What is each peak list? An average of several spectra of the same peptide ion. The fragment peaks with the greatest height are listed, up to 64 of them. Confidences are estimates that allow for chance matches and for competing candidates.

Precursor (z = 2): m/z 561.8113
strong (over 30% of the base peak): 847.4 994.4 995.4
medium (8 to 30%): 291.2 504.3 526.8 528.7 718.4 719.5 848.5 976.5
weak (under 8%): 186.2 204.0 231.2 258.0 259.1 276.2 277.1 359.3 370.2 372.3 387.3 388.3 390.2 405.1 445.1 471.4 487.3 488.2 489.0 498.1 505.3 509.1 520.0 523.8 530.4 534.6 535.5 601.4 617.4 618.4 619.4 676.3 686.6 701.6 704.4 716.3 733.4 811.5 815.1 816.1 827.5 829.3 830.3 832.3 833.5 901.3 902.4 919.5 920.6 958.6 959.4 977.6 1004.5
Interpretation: KFETLNVSGK (confidence 99%)
Formula: C50H83N13O16; Calculated monoisotopic mass: 1121.6081 Da; Share of listed intensity explained: 79%; Protein match: Sulfite reductase [NADPH] subunit beta (sir1, Q1K9C2); Taxon: Schizosaccharomyces pombe; Residues whose order the peaks leave open: none
What each peak is: 994.4 y9, 847.4 y8, 995.4 y9 M+1, 718.4 y7, 848.5 y8 M+1, 504.3 y5, 719.5 y7 M+1, 976.5 b9, 291.2 y3, 617.4 y6, 832.3 b7, 259.1 b2-NH3, 276.2 b2, 390.2 y4, 977.6 b9 M+1, 919.5 b8, 488.2 b4-H2O, 387.3 b3-H2O, 958.6 b9-H2O, 619.4 b5, 601.4 b5-H2O, 405.1 b3, 716.3 b6-NH3, 505.3 y5 M+1, 204.0 y2, 618.4 y6 M+1, 920.6 b8 M+1, 733.4 b6

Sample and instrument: Source species: Schizosaccharomyces pombe. The technique used to fragment the peptides was CID. Expect fragment mass errors of up to 0.5 m/z.